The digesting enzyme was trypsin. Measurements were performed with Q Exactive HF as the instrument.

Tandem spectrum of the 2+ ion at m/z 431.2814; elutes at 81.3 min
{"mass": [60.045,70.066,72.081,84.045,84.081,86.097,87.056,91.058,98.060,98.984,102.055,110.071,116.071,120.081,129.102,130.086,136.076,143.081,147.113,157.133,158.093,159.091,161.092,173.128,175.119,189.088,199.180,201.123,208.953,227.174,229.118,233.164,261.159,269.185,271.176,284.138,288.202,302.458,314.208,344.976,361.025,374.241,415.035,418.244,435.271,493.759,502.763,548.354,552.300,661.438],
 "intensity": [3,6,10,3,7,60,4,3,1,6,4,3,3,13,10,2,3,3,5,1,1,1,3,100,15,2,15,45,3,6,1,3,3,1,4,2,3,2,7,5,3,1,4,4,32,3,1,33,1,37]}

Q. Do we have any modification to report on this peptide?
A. None to report.

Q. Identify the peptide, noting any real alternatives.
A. SLLIFLR
Estimated probability: 99%

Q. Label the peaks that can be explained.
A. {"175.119": "y1+", "288.202": "y2+", "435.271": "y3+", "548.354": "y4+", "661.438": "y5+", "201.123": "b2+", "314.208": "b3+", "158.093": "y1-NH3+", "271.176": "y2-NH3+", "418.244": "y3-NH3+", "60.045": "a1+", "173.128": "a2+", "199.180": "int LL-CO", "227.174": "int LL", "233.164": "int IF-CO", "261.159": "int IF", "374.241": "int LIF", "86.097": "imm L/I", "120.081": "imm F"}

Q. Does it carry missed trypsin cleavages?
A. Zero.

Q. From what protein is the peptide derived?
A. Ebony (100679908, A0A7M7GEG5), residues 272 to 278.